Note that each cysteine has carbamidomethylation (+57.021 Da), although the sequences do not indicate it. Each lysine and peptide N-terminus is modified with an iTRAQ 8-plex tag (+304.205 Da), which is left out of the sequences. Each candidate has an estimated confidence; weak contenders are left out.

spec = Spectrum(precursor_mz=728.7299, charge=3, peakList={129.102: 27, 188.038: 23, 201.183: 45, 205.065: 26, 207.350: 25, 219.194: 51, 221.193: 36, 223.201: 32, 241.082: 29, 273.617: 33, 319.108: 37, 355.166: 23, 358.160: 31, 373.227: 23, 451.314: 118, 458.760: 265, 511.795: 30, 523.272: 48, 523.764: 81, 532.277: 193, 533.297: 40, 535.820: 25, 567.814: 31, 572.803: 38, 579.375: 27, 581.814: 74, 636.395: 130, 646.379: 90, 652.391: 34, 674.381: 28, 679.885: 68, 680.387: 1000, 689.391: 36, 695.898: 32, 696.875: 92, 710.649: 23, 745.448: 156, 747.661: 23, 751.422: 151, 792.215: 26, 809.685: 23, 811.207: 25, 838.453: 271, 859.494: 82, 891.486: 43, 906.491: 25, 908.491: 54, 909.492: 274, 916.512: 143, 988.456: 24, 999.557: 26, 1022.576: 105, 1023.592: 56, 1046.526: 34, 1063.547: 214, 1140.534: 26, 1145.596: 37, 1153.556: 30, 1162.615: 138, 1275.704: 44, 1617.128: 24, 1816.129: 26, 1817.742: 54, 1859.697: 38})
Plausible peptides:
- NNIVNGM(+15.99)VLASDGQK: 0.99
Formula: C78[13C]14H158N26[15N]2O30S | Precursor error: -6.9 ppm | Explained intensity: 44% | Observed mass: 2183.168 Da
Matched peaks:
int(GM(+15.99))	205.07
int(NGM(+15.99))	319.11
y(1)	451.31
y(7)^2	511.80
b(2)	533.30
y(2)	579.38
y(3)	636.40
b(3)	646.38
b(4)	745.45
y(4)	751.42
y(5)	838.45
b(5)	859.49
y(6)-H2O	891.49
y(6)	909.49
b(6)	916.51
b(7)-CH4SO	999.56
y(7)	1022.58
y(7) iso1	1023.59
b(7)-NH3	1046.53
b(7)	1063.55
b(8)-NH3	1145.60
b(8)	1162.62
b(9)	1275.70

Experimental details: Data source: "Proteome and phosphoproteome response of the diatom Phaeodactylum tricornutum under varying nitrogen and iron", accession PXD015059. Sample origin: Phaeodactylum tricornutum. Sample details: material: cells; fraction: fraction 4. The spectra were recorded on LTQ Orbitrap Velos.